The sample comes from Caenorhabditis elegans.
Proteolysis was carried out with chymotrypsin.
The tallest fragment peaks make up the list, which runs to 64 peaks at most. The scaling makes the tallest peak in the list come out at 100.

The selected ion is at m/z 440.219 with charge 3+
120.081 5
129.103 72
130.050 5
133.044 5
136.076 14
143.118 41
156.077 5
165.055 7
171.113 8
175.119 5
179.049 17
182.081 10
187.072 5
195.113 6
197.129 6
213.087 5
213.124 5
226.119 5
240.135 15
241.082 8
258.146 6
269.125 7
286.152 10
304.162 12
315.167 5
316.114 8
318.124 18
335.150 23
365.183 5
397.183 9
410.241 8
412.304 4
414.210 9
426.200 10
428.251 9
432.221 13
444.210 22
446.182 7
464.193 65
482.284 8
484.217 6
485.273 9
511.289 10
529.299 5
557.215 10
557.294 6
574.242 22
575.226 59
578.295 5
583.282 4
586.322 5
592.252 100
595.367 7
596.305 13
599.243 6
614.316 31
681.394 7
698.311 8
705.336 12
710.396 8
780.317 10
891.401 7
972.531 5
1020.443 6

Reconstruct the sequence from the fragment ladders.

The precursor at m/z 440.219, charge 3+, has a neutral mass of 1317.635 Da.

y ladder, starting at 19.018 for water plus a proton, read from the C-terminus:
y1 179.049: +160.031 = C(+57.02)
y2 335.150: +156.101 = R
y3 464.193: +129.043 = E
y4 592.252: +128.059 = Q
y5 705.336: +113.084 = L/I
y(n) 891.401: +186.065 = a gap (could be W, or A + D, or E + G, in either order)
y(n) 1020.443: +129.042 = E
Intact peptide (MH+) less the final y ion: 298.20 = a gap, not read here

b fragments, read from the N-terminus, starting with one proton (1.007):
b2 171.113: +170.106 = a gap (could be A + V, or G + L/I, in either order)
b4 428.251: +257.138 = a gap (could be E + K, or R + T, in either order)
b5 485.273: +57.022 = G
b6 614.316: +129.043 = E

Joining the ladders at b 171.113 and y 1020.443: 128.09 = K

So far the sequence reads [170.106]KEGELQERC[+57.0215], with masses in place of the unread parts. Read L as L or I.

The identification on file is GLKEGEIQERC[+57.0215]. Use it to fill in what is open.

170.106 Da is GL, whose residues add up to 170.106.
Total: 1317.635 Da calculated, 1317.635 Da from the precursor.

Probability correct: 99%
Fragment annotation: imm. C(cam) at 133.04 | a2 at 143.12 | b2 at 171.11 | y1 at 179.05 | int. EG at 187.07 | int. KE-H2O at 240.14 | int. KE at 258.15 | int. ER at 286.15 | int. KEG at 315.17 | int. EGE at 316.11 | y2-NH3 at 318.12 | y2 at 335.15 | b4-H2O at 410.24 | int. QER at 414.21 | b4 at 428.25 | int. KEGE at 444.21 | y3-H2O at 446.18 | y3 at 464.19 | b5 at 485.27 | y4-H2O at 574.24 | y4-NH3 at 575.23 | a6 at 586.32 | y4 at 592.25 | b6-H2O at 596.31 | b6 at 614.32 | y5 at 705.34 | y7 at 891.40 | y8 at 1020.44